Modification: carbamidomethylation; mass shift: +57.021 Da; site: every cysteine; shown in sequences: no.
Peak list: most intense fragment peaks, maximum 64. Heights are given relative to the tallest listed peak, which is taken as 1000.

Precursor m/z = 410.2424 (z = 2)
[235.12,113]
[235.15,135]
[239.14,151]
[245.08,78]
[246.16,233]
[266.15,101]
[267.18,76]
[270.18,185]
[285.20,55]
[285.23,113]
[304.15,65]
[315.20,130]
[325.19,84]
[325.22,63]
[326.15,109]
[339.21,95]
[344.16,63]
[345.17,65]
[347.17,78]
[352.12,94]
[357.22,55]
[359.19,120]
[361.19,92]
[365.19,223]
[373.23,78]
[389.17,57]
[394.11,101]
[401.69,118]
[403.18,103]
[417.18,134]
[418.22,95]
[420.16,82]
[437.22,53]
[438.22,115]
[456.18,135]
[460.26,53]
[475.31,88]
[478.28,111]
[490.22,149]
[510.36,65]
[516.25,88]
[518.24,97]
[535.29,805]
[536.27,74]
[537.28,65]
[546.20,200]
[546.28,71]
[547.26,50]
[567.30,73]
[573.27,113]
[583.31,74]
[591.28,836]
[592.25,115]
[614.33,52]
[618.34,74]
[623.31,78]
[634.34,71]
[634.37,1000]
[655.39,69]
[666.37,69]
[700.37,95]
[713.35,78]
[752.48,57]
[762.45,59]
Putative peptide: GKVGLMSK, 99%
Modified residues: none | Calculated monoisotopic mass: 818.4684 Da | Error: +2.2 ppm | Intensity explained: 32% | Cleavages seen: 5 of 7 | Protein match: Pyruvate kinase (pyk, Q57BD3) | Position in protein: 210-217 | Taxon: Brucella abortus | Neutral mass: 818.470 Da | Stretches of unproven order: M6-K8
Fragment matches:
| m/z | ion |
|---|---|
| 634.37 | y6 |
| 535.29 | y5 |
| 365.19 | y3 |
| 270.18 | internal VGL |
| 478.28 | y4 |
| 325.19 | b4-NH3 |
| 347.17 | y3-H2O |
| 267.18 | b3-H2O |
| 762.45 | y7 |
| 460.26 | y4-H2O |

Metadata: The origin of the sample is Brucella abortus. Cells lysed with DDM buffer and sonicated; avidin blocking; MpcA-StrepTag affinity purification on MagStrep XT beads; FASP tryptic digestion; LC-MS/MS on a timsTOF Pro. The sample: material: cell lysate; extract: Strep-tag affinity pull-down of MpcA (MagStrep XT beads). The enzyme used for digestion was trypsin. These spectra were measured on timsTOF Pro.